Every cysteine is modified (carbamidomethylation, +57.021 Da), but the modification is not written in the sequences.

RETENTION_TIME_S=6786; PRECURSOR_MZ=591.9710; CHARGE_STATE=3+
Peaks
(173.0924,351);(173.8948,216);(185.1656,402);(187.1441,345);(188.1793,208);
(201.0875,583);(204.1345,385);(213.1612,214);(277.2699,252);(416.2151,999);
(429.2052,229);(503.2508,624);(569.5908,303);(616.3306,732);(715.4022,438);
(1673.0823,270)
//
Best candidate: AELVDDAMTIVLSPDGK, fairly confident, 90%
Modified residues: none | Chemical formula: C76H128N18O28S | Precursor error: +2.6 ppm | Bonds covered: 6 of 16 | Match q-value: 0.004 | From protein: Uncharacterized protein (RvY_17077-1, A0A1D1W0W6) | Residues: 364-380 | Neutral mass: 1772.891 Da | Stretches of unproven order: A1-E2, L3-I10, P14-D15, G16-K17
Interpreted peaks: 204.1345 is y(2) | 416.2151 is y(4) | 503.2508 is y(5) | 616.3306 is y(6) | 715.4022 is y(7) | 201.0875 is b(2) | 173.0924 is a(2) | 185.1656 is internal-LV-CO | 213.1612 is internal-LV

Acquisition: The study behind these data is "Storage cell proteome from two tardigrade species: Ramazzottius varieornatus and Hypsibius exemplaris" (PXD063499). Species in the dataset: Ramazzottius varieornatus and Hypsibius exemplaris. Storage cells from 100 starved adults per replicate isolated in HBSS, filtered (35 µm), processed with iST kit (lysis, trypsin digestion); nanoLC C18 120 min gradient, Orbitrap Exploris 480 with FAIMS (CV -45/-60), DDA HCD. Experimental condition: material: storage cells; treatment: starved 48 h. Protein digestion was performed with trypsin. For these measurements the instrument was Orbitrap Exploris 480 and fragmentation was done by HCD.